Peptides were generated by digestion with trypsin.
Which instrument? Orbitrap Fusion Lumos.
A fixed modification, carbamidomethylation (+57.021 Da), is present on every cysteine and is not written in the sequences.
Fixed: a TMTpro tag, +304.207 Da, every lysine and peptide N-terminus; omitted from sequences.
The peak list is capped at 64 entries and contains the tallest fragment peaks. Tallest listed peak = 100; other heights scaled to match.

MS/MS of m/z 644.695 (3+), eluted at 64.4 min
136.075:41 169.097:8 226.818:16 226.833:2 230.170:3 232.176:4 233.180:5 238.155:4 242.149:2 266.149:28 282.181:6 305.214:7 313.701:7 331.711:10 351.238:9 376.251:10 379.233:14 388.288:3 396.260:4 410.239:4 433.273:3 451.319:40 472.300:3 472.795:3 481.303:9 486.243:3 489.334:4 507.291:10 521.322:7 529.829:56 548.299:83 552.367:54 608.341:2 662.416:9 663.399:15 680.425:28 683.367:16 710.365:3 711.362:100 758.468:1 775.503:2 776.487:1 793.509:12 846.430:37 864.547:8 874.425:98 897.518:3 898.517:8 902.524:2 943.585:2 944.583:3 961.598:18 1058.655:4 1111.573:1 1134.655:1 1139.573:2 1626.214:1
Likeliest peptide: AGDYYPPALQTK
Conf.: confident, 99%
Modified residues: only the fixed ones; Chemical formula: C77[13C]14H140N16[15N]4O25; Share of listed intensity explained: 89%; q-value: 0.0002; Precursor neutral mass: 1931.063 Da; Residues whose order the peaks leave open: none
Annotation:
| m/z | ion |
|---|---|
| 136.08 | immonium Y |
| 169.10 | internal PA |
| 242.15 | internal LQ |
| 266.15 | internal PPA |
| 282.18 | internal PAL |
| 305.21 | tag ion |
| 331.71 | y3-H2O^2 |
| 376.25 | b1 |
| 379.23 | internal PPAL |
| 410.24 | internal PALQ |
| 433.27 | b2 |
| 451.32 | y1 |
| 472.30 | y6-H2O^2 |
| 472.80 | y6-NH3^2 |
| 481.30 | y6^2 |
| 507.29 | internal PPALQ |
| 529.83 | y7^2 |
| 548.30 | b3 |
| 552.37 | y2 |
| 608.34 | internal PPALQT |
| 662.42 | y3-H2O |
| 663.40 | y3-NH3 |
| 680.43 | y3 |
| 683.37 | a4 |
| 711.36 | b4 |
| 775.50 | y4-H2O |
| 776.49 | y4-NH3 |
| 793.51 | y4 |
| 846.43 | a5 |
| 864.55 | y5 |
| 874.43 | b5 |
| 943.59 | y6-H2O |
| 961.60 | y6 |
| 1058.66 | y7 |
| 1111.57 | a8 |
| 1139.57 | b8 |